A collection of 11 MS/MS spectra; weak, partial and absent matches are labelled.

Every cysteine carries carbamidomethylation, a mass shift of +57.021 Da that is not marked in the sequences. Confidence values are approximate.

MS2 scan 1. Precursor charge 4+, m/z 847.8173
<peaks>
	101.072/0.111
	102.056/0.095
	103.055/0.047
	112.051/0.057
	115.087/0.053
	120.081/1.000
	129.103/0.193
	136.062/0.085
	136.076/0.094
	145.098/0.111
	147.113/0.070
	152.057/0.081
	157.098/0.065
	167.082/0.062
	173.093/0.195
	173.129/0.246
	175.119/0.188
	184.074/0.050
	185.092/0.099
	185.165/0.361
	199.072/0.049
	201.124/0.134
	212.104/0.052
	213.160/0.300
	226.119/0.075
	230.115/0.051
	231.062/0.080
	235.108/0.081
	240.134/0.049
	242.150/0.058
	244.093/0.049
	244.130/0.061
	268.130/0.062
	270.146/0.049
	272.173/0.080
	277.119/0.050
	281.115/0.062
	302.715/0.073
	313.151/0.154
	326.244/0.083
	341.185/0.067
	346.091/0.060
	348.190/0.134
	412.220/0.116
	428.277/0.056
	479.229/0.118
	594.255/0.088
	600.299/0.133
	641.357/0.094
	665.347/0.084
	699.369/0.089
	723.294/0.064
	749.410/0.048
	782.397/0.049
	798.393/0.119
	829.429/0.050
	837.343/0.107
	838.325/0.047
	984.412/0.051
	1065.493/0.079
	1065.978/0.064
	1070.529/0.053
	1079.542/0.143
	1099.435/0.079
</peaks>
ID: VILAGGADVDDDS(ph)EDDDDDFEDFNEDMGGSK isolated at M+1
Probability correct: 0.90
Lower-ranked matches: none
Labelled peaks: F immonium 120.08 | a2 185.17 | b2 213.16 | y1-H2O 129.10 | y4 348.19 | y5 479.23 | y8 837.34 | E immonium 102.06 | y6 594.26 | b3 326.24 | y10 1099.44 | y1 147.11 | y7 723.29 | int. DDD 346.09 | int. LAG 242.15 | y9 984.41 | int. GAD 244.09

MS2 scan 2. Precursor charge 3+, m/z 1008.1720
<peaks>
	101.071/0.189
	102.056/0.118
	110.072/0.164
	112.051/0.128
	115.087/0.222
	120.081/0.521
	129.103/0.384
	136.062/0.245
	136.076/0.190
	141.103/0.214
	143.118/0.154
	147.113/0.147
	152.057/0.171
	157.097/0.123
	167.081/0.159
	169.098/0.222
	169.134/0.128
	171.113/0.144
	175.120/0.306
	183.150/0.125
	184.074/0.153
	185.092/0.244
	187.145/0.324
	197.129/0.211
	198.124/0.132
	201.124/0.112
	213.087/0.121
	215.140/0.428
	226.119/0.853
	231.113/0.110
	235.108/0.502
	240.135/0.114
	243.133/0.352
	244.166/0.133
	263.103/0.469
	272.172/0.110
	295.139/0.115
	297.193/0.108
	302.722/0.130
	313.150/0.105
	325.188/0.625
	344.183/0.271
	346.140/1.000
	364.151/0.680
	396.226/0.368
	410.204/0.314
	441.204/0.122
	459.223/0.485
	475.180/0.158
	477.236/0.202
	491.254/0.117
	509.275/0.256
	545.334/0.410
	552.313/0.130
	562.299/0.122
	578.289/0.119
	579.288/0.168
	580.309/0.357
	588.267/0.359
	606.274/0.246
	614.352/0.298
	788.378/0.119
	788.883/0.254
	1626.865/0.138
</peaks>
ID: DFTIEIPSPQVAPTTNGVNTVKS(ph)PSTLK isolated at M+1
Probability correct: 0.35
Lower-ranked matches: DFTIEIPSPQVAPTTN(deam)GVNTVKSPST(ph)LK (confidence 0.35); DFTIEIPSPQVAPTTNGVN(deam)TVKSPST(ph)LK (confidence 0.15)
Labelled peaks (first sequence): b3-H2O 346.14 | b3 364.15 | int. PQV 325.19 | F immonium 120.08 | a2 235.11 | b4-H2O 459.22 | b2 263.10 | y5 545.33 | y1-H2O 129.10 | int. PQVA 396.23 | b5-H2O 588.27 | int. PSPQVA 580.31 | int. PSPQ 410.20 | y6-H3PO4 614.35 | int. TIE 344.18 | int. PSPQV 509.28 | b5 606.27 | b4 477.24 | Q immonium 101.07 | y1 147.11 | E immonium 102.06 | int. FTIE 491.25 | int. SPQ-H2O 295.14 | int. SPQ 313.15

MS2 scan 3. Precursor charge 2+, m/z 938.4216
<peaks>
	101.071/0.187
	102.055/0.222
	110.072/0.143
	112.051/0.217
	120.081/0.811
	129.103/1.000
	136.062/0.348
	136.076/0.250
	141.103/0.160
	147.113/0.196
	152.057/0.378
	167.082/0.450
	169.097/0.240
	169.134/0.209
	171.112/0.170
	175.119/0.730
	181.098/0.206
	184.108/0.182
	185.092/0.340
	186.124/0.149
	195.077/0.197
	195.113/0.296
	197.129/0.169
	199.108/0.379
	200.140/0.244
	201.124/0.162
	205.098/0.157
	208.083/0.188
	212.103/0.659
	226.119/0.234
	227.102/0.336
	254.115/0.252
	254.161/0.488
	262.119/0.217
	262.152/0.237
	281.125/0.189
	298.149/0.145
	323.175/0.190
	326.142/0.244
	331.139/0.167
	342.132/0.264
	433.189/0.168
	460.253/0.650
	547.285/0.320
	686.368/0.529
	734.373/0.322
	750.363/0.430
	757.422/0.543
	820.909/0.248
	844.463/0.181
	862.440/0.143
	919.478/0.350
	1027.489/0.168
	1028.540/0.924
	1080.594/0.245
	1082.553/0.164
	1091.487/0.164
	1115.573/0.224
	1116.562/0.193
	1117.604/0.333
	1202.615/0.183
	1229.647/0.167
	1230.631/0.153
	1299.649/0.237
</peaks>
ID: FGGFS(ph)PSSPSSPLSPTSR isolated at M+1
Probability correct: 0.99
Lower-ranked matches: none
Labelled peaks: y10 1028.54 | F immonium 120.08 | y1 175.12 | y4 460.25 | y7 757.42 | y5 547.29 | y2 262.15 | y13 1299.65 | y11 1115.57 | b3 262.12 | y12 1202.62 | y8 844.46 | b2 205.10

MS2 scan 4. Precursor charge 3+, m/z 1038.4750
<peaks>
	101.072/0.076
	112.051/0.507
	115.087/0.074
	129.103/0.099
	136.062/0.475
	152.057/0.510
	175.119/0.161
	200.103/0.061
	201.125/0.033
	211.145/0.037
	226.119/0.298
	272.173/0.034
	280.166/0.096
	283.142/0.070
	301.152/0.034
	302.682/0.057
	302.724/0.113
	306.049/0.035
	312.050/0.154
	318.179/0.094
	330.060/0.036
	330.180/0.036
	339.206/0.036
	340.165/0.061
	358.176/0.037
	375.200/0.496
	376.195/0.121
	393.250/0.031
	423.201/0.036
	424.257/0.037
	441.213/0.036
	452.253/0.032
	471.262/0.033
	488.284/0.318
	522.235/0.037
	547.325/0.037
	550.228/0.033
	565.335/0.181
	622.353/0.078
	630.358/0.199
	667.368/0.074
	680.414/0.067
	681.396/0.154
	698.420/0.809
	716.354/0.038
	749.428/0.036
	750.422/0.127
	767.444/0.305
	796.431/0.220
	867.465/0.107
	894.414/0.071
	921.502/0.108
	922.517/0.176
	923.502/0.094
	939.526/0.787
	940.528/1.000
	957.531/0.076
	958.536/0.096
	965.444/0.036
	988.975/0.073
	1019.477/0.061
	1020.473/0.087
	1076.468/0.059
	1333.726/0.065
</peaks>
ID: TGGPQTTS(ph)PAAQSTASASPQIQAPS(ph)PETKR isolated at M+1
Probability correct: 0.25
Lower-ranked matches: TGGPQTTSPAAQSTASAS(ph)PQIQAPS(ph)PETKR isolated at M+1 (confidence 0.10); TGGPQTT(ph)SPAAQSTASASPQIQAPS(ph)PETKR isolated at M+1 (confidence 0.10); TGGPQT(ph)TSPAAQSTASASPQIQAPS(ph)PETKR isolated at M+1 (confidence 0.10)
Localization is not certain.
Labelled peaks (first sequence): y7-H3PO4 796.43 | y5 630.36 | y1 175.12 | y8-H3PO4 867.47 | Q immonium 101.07 | y12-H3PO4 2+ 667.37 | y7 894.41 | y12-H3PO4 1333.73 | y9-NH3 1076.47 | y12 2+ 716.35 | y8 965.44 | b5 441.21 | b5-H2O 423.20

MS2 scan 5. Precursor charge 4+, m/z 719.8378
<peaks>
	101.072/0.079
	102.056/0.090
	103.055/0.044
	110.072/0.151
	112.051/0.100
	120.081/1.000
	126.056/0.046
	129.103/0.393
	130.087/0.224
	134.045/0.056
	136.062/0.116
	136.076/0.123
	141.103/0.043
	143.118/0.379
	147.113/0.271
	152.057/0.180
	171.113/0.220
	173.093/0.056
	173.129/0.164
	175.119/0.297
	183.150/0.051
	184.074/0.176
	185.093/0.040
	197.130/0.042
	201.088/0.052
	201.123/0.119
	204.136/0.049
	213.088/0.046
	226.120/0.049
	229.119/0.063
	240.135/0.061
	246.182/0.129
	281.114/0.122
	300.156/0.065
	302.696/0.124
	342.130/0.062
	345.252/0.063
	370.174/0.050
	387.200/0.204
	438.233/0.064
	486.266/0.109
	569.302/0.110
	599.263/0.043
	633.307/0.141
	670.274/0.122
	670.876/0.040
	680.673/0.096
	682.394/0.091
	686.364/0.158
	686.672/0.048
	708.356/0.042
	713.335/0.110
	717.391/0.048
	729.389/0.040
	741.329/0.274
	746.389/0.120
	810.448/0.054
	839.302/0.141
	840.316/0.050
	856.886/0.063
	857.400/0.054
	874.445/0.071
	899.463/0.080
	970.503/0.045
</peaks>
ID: DSGRGGS(ph)AAPPPLKEGEDSLQIM(ox)VPDR isolated at M+1
Probability correct: 0.55
Lower-ranked matches: DS(ph)GRGGSAAPPPLKEGEDSLQIM(ox)VPDR isolated at M+1 (confidence 0.30)
Localization is not certain.
Labelled peaks (first sequence): y1 175.12 | b9-H3PO4 741.33 | y3 387.20 | b9 839.30 | y5 633.31 | y6 746.39 | y5-CH4SO 569.30 | y4 486.27 | y6-CH4SO 682.39 | E immonium 102.06 | Q immonium 101.07 | y7 874.45 | y7-CH4SO 810.45 | y3-NH3 370.17 | y17 2+ 970.50 | b7-H3PO4 599.26

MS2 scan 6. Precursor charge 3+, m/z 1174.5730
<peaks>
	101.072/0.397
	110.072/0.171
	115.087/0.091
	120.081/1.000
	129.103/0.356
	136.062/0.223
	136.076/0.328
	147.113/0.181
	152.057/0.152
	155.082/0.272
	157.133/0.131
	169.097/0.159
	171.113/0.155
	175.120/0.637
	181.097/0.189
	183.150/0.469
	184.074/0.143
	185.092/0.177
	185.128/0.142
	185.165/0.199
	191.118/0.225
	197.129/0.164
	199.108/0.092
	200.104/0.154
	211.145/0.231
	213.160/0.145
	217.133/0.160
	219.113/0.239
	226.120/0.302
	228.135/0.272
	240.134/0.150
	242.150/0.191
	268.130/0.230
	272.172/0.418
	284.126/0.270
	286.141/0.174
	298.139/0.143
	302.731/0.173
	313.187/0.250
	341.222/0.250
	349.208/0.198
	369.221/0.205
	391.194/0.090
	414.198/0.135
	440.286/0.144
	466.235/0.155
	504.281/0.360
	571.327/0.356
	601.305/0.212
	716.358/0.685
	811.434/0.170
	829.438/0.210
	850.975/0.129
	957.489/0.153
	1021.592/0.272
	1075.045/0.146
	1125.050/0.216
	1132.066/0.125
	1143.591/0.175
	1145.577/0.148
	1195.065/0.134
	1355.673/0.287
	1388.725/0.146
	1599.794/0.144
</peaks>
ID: TT(ph)PSFGAGVLASQQPLPTSPFPDSVQLPDITDR isolated at M+2
Probability correct: 0.55
Lower-ranked matches: T(ph)TPSFGAGVLASQQPLPTSPFPDSVQLPDITDR isolated at M+2 (confidence 0.20); TTPS(ph)FGAGVLASQQPLPTSPFPDSVQLPDITDR isolated at M+2 (confidence 0.05)
Localization is not certain.
Labelled peaks (first sequence): F immonium 120.08 | y6 716.36 | y1 175.12 | Q immonium 101.07 | y4 504.28 | y12 1355.67 | int. AGV 228.14 | int. PTS-H2O 268.13 | y5-H2O 601.31 | y7 829.44 | b2-H3PO4 185.09 | y10 1143.59 | int. PTS 286.14 | y7-H2O 811.43 | y8 957.49 | y14 1599.79 | y3 391.19

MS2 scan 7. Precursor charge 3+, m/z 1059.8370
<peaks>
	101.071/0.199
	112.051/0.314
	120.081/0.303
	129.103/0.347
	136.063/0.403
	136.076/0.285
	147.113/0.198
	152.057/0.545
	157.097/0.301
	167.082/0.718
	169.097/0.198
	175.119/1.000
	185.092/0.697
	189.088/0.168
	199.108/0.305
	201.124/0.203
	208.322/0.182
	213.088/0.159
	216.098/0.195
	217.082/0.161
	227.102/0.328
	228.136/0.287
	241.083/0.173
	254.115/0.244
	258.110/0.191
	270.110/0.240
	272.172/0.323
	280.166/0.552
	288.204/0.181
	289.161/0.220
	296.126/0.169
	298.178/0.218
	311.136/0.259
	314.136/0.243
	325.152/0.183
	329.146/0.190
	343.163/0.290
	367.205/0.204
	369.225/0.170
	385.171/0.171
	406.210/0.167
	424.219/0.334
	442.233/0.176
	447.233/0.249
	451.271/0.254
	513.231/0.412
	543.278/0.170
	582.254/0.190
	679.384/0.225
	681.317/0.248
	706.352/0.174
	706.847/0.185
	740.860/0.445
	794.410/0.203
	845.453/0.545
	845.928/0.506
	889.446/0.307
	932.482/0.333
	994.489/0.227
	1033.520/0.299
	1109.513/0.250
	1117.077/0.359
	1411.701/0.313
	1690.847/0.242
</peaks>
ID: GSPSLSTSQPSSAISPLS(ph)PSGHTSPSTLSANR isolated at M+2
Probability correct: 0.90
Lower-ranked matches: none
Labelled peaks: y1 175.12 | int. PSL-H2O 280.17 | y8 845.45 | y17-H3PO4 2+ 845.93 | y15-H3PO4 2+ 740.86 | y23-H3PO4 2+ 1117.08 | b5-H2O 424.22 | y9 932.48 | y14 1411.70 | y18-H3PO4 2+ 889.45 | y10 1033.52 | int. PSSA 343.16 | b4-H2O 311.14 | y4 447.23 | y17-H3PO4 1690.85 | y2 289.16 | int. PSL 298.18 | Q immonium 101.07 | b4 329.15 | b5 442.23 | y14 2+ 706.35 | int. PSSAIS 543.28

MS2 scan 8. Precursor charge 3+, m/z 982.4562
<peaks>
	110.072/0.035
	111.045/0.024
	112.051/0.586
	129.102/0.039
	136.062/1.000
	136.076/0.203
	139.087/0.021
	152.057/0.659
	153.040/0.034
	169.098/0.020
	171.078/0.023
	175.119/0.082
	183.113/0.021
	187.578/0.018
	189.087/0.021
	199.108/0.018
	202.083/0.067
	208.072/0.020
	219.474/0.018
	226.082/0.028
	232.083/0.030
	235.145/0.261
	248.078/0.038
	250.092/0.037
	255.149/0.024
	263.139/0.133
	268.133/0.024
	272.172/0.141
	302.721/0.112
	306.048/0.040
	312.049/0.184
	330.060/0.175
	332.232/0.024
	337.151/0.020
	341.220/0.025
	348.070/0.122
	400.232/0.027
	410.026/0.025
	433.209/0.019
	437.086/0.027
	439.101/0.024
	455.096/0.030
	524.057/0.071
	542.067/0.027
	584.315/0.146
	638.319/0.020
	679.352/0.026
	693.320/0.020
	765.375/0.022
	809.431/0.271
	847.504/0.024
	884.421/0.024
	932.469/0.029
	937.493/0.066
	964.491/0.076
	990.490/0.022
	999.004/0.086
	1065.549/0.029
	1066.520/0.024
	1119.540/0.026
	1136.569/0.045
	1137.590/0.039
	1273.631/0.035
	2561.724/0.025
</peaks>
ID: YVTSNSPTS(ph)PTTVQQHAQQPQPSQPR isolated at M+1
Probability correct: 0.90
Lower-ranked matches: YVTSNS(ph)PTSPTTVQQHAQQPQPSQPR isolated at M+1 (confidence 0.05)
Localization is not certain.
Labelled peaks (first sequence): y7 809.43 | a2 235.15 | Y immonium 136.08 | y5 584.32 | y2 272.17 | b2 263.14 | y18-H3PO4 2+ 999.00 | y1 175.12 | y17 2+ 964.49 | y8 937.49 | y10 1136.57 | H immonium 110.07 | y11 1273.63 | y9 1065.55 | y3 400.23 | y10-NH3 1119.54 | y2-NH3 255.15 | y13 2+ 765.38 | b4-H2O 433.21

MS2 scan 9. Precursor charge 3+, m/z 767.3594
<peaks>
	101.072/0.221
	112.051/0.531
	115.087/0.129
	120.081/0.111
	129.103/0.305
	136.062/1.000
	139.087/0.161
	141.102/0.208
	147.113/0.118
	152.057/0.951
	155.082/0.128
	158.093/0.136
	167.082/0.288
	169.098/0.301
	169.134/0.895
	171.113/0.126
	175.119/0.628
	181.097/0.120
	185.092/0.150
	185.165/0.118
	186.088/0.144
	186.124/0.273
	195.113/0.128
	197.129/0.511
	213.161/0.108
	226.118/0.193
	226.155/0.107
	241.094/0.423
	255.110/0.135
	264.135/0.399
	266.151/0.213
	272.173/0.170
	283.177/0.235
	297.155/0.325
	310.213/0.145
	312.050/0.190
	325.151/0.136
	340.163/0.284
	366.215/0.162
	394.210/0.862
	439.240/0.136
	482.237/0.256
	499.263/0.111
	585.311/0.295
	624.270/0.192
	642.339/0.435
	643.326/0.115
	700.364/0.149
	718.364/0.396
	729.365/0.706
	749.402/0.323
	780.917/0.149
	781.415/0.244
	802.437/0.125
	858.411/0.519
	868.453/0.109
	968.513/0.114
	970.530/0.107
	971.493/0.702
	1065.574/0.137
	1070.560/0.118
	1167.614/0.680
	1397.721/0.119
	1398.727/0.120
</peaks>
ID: NGSVSNT(ph)PPAQPVLESGPQNAR
Probability correct: 0.50
Lower-ranked matches: NGS(ph)VSNTPPAQPVLESGPQNAR (confidence 0.30); NGSVS(ph)NTPPAQPVLESGPQNAR (confidence 0.10)
Localization is not certain.
Labelled peaks (first sequence): int. PPAQ 394.21 | y7 729.37 | y9 971.49 | y11 1167.61 | y1 175.12 | y8 858.41 | y6 642.34 | b3-H2O 241.09 | int. PAQ 297.16 | y5 585.31 | b4-H2O 340.16 | y15 2+ isotope 781.42 | Q immonium 101.07 | int. PPA 266.15 | y15 2+ 780.92 | int. PVL 310.21 | y1-NH3 158.09 | y10 1070.56

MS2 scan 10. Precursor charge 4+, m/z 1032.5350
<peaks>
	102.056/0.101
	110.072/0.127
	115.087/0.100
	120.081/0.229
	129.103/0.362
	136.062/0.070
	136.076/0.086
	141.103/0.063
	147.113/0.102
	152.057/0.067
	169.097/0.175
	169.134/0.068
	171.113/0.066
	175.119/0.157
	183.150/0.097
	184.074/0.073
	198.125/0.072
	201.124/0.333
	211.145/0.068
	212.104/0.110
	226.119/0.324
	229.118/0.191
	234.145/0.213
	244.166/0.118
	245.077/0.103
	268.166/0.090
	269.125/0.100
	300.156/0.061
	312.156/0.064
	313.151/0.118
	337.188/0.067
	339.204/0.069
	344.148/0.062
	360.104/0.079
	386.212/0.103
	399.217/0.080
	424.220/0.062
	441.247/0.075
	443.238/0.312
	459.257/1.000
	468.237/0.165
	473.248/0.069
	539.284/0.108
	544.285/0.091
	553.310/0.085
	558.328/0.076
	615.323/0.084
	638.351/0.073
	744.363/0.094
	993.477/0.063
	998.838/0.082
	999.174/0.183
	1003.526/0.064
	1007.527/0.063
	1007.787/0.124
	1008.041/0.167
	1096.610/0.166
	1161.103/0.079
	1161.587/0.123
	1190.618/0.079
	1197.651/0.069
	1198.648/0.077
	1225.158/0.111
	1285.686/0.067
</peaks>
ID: ARGNS(ph)TASTTLPIQQRPATATTNKPNGITPAVAEAVPQSK isolated at M+2
Probability correct: 0.35
Lower-ranked matches: ARGNSTAS(ph)TTLPIQQRPATATTNKPNGITPAVAEAVPQSK isolated at M+2 (confidence 0.10); ARGNSTASTT(ph)LPIQQRPATATTNKPNGITPAVAEAVPQSK isolated at M+2 (confidence 0.10); ARGNST(ph)ASTTLPIQQRPATATTNKPNGITPAVAEAVPQSK isolated at M+2 (confidence 0.05)
Localization is not certain.
Labelled peaks (first sequence): y4 459.26 | y1-H2O 129.10 | y2 234.15 | y11 1096.61 | b5-H3PO4 468.24 | int. PQS 313.15 | b24-H3PO4 2+ 1225.16 | int. PAVAEA 539.28 | y1 147.11 | E immonium 102.06 | int. PNG 269.13 | int. PAV 268.17 | b4 399.22 | b23-H3PO4 2+ 1161.10 | y12 isotope 1198.65 | y5 558.33 | y4-H2O 441.25 | int. PIQ 339.20 | y12 1197.65 | y20-NH3 2+ 1003.53 | precursor-H3PO4 4+ 1007.53 | int. VAE 300.16

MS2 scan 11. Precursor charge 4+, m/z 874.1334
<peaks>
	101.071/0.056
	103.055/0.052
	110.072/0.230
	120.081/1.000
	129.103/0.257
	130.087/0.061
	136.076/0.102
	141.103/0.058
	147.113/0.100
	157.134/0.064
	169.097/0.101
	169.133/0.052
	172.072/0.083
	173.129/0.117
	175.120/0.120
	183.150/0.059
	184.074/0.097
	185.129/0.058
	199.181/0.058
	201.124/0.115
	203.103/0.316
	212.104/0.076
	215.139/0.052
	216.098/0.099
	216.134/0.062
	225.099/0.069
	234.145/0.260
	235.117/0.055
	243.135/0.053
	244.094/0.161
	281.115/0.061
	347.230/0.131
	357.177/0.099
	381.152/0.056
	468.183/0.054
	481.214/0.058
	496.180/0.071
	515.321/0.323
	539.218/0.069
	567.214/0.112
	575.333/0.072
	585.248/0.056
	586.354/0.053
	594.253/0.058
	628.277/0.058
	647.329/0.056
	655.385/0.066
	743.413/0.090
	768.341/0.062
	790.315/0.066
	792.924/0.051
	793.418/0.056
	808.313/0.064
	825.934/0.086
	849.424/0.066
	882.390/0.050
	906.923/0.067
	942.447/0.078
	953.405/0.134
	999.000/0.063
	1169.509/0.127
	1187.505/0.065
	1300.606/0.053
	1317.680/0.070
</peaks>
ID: GNDSVSHANAFSLLADAGDHPGS(ph)PPSASAS(ph)PALSK isolated at M+1
Probability correct: 0.55
Lower-ranked matches: GNDSVSHANAFSLLADAGDHPGSPPS(ph)ASAS(ph)PALSK isolated at M+1 (confidence 0.10); GNDSVSHANAFSLLADAGDHPGSPPSAS(ph)AS(ph)PALSK isolated at M+1 (confidence 0.10); GNDSVSHANAFSLLADAGDHPGS(ph)PPSAS(ph)ASPALSK isolated at M+1 (confidence 0.05)
Localization is not certain.
Labelled peaks (first sequence): F immonium 120.08 | y5 515.32 | y2 234.15 | y1-H2O 129.10 | H immonium 110.07 | int. DAG 244.09 | b10 953.41 | y3 347.23 | b12-H2O 1169.51 | y4-NH3 2+ 201.12 | int. PA 169.10 | y1 147.11 | b2 172.07 | int. SH 225.10 | y7-H3PO4 655.39 | b12 1187.51 | int. LA-CO 157.13 | b8 768.34 | y2-H2O 216.13 | y1-NH3 130.09 | int. LA 185.13 | b12 2+ 594.25 | int. PA-CO 141.10 | int. AGDH 381.15 | b12-H2O 2+ 585.25 | int. HP 235.12 | b13 1300.61

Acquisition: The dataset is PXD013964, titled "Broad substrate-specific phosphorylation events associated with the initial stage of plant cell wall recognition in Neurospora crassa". organism=Neurospora crassa. The proteins had been digested by trypsin. Data were collected on Q Exactive.